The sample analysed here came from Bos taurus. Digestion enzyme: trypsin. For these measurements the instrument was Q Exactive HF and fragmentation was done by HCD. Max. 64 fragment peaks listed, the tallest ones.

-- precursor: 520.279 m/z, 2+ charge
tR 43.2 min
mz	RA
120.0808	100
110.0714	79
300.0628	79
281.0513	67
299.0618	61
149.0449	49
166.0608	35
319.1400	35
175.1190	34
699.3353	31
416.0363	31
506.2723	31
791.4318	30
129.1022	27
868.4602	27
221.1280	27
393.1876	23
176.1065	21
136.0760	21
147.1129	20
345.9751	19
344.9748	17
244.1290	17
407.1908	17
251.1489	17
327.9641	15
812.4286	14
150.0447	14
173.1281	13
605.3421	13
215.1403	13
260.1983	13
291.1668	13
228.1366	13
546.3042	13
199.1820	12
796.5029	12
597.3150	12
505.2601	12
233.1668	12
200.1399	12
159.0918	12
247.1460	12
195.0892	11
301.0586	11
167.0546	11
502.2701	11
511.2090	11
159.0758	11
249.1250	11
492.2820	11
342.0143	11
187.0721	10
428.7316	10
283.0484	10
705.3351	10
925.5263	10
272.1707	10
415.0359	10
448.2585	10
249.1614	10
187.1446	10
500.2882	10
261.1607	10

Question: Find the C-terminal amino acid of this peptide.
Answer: Lysine, K.

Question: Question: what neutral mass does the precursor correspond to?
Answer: M = (m/z − 1.00728) × 2 = 1038.543 Da.

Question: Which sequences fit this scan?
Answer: FTTLEGMLK
Est. probability: 98%

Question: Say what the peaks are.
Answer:
120.0808	F immonium
129.1022	y1-18
147.1129	y1
221.1280	a2
249.1250	b2
260.1983	y2
448.2585	y4
791.4318	y7

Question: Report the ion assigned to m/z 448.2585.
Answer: For m/z 448.2585, the assignment is y4: the last 4 residues (GMLK), charge 1+.